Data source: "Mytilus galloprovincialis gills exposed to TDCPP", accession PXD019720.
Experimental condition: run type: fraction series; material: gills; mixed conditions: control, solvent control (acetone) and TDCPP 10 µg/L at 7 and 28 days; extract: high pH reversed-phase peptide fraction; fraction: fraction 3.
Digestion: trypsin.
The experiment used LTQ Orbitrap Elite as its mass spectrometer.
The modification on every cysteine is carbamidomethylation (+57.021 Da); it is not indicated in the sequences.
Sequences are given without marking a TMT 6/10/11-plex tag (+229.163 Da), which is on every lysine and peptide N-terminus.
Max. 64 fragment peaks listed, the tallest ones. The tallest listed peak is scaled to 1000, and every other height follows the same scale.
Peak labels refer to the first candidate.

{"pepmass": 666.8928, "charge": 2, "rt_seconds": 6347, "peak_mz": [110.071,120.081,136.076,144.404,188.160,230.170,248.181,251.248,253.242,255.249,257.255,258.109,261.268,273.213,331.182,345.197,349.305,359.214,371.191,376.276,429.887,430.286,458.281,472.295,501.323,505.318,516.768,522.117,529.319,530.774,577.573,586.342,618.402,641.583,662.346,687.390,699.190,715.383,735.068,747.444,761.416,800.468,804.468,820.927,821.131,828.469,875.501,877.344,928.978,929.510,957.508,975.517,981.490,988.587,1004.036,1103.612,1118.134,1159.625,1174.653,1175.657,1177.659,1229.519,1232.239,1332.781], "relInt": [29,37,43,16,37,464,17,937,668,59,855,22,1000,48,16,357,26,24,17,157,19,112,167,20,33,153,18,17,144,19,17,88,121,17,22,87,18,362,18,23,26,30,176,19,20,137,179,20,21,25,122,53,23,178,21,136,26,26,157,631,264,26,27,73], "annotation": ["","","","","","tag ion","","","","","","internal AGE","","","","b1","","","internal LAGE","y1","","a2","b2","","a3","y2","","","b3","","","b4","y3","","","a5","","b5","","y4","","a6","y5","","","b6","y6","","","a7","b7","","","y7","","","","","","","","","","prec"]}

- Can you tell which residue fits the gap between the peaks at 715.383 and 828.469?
  Difference 113.086, in line with leucine or isoleucine (L/I) (residue mass 113.084).

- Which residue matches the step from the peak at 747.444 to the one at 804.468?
  Gap of 57.024 observed, consistent with residue mass 57.021 for glycine (G).

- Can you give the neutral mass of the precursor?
  From (m/z − 1.00728) × 2 we get 1331.771 Da.

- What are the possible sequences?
  DLAGEIEK (prob. 99%)

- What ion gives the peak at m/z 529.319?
  Identity of m/z 529.319: b3 - the first 3 residues (DLA), charge 1+.

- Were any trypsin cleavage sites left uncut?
  Zero.